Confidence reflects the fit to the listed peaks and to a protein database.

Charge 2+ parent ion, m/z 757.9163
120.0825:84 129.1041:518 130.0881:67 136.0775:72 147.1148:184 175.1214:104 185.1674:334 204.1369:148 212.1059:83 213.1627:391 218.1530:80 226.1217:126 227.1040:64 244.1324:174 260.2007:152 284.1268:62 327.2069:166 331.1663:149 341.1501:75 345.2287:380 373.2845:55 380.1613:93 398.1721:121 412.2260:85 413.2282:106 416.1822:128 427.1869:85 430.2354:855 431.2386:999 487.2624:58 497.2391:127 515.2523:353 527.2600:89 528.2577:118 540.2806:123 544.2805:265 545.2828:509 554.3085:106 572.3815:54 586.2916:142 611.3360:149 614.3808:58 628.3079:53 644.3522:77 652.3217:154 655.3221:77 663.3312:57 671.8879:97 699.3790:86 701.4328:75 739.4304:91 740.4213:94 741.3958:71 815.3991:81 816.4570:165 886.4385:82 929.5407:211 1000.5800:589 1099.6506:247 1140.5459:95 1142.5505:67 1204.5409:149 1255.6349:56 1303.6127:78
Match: GDDKVALDEAQILK
Confidence: 99%
PTMs: none | Chemical formula: C65H111N17O24 | Theoretical neutral mass: 1513.7988 Da | Precursor mass error: +12.7 ppm | Matched intensity: 33% | Bond coverage: 11 of 13 | Order not shown by the fragments: G1-D2, A10-Q11
Matched peaks: 129.1041 y1-H2O | 130.0881 y1-NH3 | 147.1148 y1 | 260.2007 y2 | 373.2845 y3 | 398.1721 b4-H2O | 416.1822 b4 | 497.2391 b5-H2O | 515.2523 b5 | 572.3815 y5 | 586.2916 b6 | 614.3808 y11++ | 671.8879 y12++ | 699.3790 b7 | 701.4328 y6 | 816.4570 y7 | 929.5407 y8 | 1000.5800 y9 | 1099.6506 y10 | 1142.5505 b11 | 1255.6349 b12

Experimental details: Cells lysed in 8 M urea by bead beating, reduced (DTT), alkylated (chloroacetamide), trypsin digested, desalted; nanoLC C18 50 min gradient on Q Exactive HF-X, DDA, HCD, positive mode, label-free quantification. Sample conditions: material: bacterial cells; medium: meat simulation medium; time: exponential growth phase. The peptides result from digestion with trypsin. Acquired on Q Exactive HF-X with HCD.